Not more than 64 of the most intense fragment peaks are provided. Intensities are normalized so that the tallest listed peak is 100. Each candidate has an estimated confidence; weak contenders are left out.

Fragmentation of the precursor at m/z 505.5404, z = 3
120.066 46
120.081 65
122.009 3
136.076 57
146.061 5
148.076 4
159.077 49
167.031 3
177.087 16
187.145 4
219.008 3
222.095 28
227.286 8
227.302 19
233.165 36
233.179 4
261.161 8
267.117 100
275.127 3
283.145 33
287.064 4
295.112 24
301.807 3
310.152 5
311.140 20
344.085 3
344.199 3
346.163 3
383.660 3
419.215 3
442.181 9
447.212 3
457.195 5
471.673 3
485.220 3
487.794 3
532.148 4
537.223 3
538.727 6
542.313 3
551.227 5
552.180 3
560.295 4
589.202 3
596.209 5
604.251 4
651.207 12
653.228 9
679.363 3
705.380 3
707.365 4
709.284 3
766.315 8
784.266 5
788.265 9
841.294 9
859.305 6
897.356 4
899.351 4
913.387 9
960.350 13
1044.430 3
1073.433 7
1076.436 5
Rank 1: MYFLTAHHC(mmts)GMGT - 99%
Precursor mass error: +1.3 ppm
Intensity explained: 74%
Cleavages seen: 9 of 12
Source protein: Protease 1 (P15636)
Residues: 255-267
Measured neutral mass: 1513.599 Da
Specificity: one end was not made by the enzyme
Residues whose order the peaks leave open: M1-Y2, H8-G10
Ions assigned: 267.117 a2, 120.081 imm. F, 136.076 imm. Y, 159.077 y2-H2O, 120.066 y1, 233.165 internal-FL-CO, 283.145 internal-YF-CO, 295.112 b2, 311.140 internal-YF, 177.087 y2, 960.350 y9, 651.207 y6, 841.294 y8-H2O, 442.181 b3, 788.265 y7, 261.161 internal-FL, 1073.433 y10, 859.305 y8, 310.152 internal-TAH, 604.251 b10 2+, 287.064 internal-HC(mmts), 275.127 internal-HH, 346.163 internal-AHH, 537.223 y10 2+, 447.212 internal-TAHH, 471.673 y9-H2O 2+, 344.085 internal-HC(mmts)G

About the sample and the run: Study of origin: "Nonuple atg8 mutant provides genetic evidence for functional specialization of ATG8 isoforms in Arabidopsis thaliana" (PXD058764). This one is from Arabidopsis thaliana. Sample conditions: strain: Col-0; material: seedlings, 7-day-old; extract: streptavidin pull-down of biotinylated proteins, on-bead trypsin digest. Digestion: trypsin. MS instrument: Orbitrap Exploris 480 | fragmentation: HCD.